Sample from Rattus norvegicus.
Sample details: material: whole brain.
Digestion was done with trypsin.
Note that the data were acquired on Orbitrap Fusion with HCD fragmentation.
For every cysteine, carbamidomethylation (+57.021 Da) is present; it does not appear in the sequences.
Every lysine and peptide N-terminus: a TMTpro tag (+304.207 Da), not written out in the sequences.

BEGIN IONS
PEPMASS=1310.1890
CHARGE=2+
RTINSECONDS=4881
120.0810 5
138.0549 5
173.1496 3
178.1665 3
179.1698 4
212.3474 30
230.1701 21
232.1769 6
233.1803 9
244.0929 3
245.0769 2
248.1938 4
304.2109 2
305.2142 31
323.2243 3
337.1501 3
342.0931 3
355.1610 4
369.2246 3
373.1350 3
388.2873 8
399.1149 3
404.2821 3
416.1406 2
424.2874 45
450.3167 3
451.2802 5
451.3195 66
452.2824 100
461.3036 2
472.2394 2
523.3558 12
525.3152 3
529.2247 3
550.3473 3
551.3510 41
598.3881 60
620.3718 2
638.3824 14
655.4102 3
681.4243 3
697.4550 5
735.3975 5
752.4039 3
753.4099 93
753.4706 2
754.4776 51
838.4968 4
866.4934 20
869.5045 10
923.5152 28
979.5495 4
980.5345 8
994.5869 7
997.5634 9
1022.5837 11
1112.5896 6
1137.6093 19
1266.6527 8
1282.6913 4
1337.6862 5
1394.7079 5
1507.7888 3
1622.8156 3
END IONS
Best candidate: FVSDLGVDEAGIDQDGVFK [0.99]
Precursor mass error: -3.5 ppm
Interpreted peaks: 452.2824 = b1, 753.4099 = b4, 451.3195 = y1, 598.3881 = y2, 754.4776 = y4, 424.2874 = a1, 551.3510 = b2, 305.2142 = whole tag, 923.5152 = b6, 866.4934 = b5, 1137.6093 = b8, 638.3824 = b3, 523.3558 = a2, 1022.5837 = b7, 869.5045 = y5, 997.5634 = y6, 980.5345 = y6-NH3, 1266.6527 = b9, 994.5869 = a7, 1112.5896 = y7, 735.3975 = b4-H2O, 120.0810 = imm F, 1337.6862 = b10, 697.4550 = y3, 1394.7079 = b11, 838.4968 = a5, 1282.6913 = y9, 979.5495 = y6-H2O, 244.0929 = DQ internal, 1507.7888 = b12, 373.1350 = DEAG internal, 1622.8156 = b13, 245.0769 = DE internal, 620.3718 = b3-H2O, 416.1406 = DQDG internal